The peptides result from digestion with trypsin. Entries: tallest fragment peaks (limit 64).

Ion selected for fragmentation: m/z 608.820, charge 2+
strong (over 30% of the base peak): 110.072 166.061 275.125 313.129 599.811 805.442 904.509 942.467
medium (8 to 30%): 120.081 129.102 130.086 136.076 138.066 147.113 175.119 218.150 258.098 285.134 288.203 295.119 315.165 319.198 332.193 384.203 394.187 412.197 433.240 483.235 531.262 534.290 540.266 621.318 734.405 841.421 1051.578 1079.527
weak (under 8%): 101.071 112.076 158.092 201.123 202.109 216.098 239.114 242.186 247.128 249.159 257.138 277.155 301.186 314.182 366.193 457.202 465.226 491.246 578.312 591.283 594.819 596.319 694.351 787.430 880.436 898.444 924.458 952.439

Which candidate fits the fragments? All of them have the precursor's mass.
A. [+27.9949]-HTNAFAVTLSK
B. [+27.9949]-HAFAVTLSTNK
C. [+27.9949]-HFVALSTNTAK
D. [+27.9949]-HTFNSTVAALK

Answer C: [+27.9949]-HFVALSTNTAK.

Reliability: highly likely, 90%
Fragment assignments:
166.061,b1
313.129,b2
110.072,Imm-H
805.442,y8
904.509,y9
599.811,prec-18(2+)
412.197,b3
621.318,y6
285.134,a2
483.235,b4
129.102,y1-18
734.405,y7
120.081,Imm-F
147.113,y1
295.119,b2-18
1051.578,y10
384.203,a3
218.150,y2
534.290,y5
394.187,b3-18
319.198,y3
138.066,a1
433.240,y4
130.086,y1-17
596.319,b5
216.098,TN internal
201.123,y2-17
301.186,y3-18
465.226,b4-18
787.430,y8-18
898.444,b8
578.312,b5-18
491.246,b9-18(2+)
880.436,b8-18